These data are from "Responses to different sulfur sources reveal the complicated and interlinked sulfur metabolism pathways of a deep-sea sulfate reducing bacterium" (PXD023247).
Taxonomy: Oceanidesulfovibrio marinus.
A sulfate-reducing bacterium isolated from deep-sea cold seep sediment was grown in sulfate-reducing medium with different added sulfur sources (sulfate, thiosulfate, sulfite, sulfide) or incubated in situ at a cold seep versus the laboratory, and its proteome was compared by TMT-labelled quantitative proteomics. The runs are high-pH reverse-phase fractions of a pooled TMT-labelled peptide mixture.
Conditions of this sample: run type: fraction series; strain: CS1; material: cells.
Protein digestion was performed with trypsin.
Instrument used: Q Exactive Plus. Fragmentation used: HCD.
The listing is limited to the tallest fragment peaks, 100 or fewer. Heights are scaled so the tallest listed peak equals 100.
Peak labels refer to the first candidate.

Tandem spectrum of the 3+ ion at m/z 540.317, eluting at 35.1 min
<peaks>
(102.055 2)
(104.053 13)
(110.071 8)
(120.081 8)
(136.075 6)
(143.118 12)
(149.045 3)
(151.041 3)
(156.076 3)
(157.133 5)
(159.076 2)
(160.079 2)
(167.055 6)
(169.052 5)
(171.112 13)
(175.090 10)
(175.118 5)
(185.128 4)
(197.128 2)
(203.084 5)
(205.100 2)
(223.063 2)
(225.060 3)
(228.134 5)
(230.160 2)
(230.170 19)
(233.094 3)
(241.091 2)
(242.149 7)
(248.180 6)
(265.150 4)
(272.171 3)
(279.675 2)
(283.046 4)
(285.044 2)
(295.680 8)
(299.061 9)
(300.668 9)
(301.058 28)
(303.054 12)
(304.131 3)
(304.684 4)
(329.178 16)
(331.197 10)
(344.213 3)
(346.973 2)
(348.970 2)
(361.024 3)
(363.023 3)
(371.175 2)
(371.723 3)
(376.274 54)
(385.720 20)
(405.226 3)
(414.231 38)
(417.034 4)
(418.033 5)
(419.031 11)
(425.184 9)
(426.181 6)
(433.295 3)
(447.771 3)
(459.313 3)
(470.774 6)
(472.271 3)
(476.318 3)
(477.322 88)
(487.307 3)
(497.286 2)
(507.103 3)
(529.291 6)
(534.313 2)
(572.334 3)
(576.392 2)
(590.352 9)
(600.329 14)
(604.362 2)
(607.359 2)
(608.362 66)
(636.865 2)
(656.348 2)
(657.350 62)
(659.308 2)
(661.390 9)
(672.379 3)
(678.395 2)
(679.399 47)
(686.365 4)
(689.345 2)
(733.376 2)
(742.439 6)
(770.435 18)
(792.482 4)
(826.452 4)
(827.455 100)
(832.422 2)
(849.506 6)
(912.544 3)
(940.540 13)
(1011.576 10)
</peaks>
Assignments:
ion	m/z
y1 +K[TMT6plex]	376.274
y2 +T	477.322
y3 +M	608.362
y3 2+	304.684
y4 +A	679.399
y5 +L	792.482
y6 +G	849.506
b1 +[TMT6plex]-N	344.213
b2 +Q	472.271
b3 +G	529.291
b4 +A	600.329
b5 +G	657.350
b6 +L	770.435
b7 +G	827.455
b8 +L	940.540
b9 +A	1011.576
y2-H2O	459.313
y2-H2O 2+	230.160
y3-H2O	590.352
y3-H2O 2+	295.680
y4-H2O	661.390
y4-H2O 2+	331.197
a4	572.334
a6	742.439
a8	912.544
prec-H2O 3+	534.313
int GL-CO	143.118
int LA-CO	157.133
int GL	171.112
int AM-CO	175.090
int LA	185.128
int AM	203.084
int MT-CO	205.100
int GLG	228.134
int MT	233.094
int AGL	242.149
int AMT	304.131
imm(M)	104.053
whole tag	230.170
Best hit: [TMT6plex]-NQGAGLGLAMTK[TMT6plex] 99%
Modifications: a TMT 6/10/11-plex tag on the N-terminus and a TMT 6/10/11-plex tag on K12; Monoisotopic mass: 1617.9278 Da; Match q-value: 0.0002; Protein: histidine kinase (DQK91_03305, A0A6P1ZMQ7); Species: Oceanidesulfovibrio marinus; Observed mass: 1617.929 Da; Order not fixed by the main ion series: none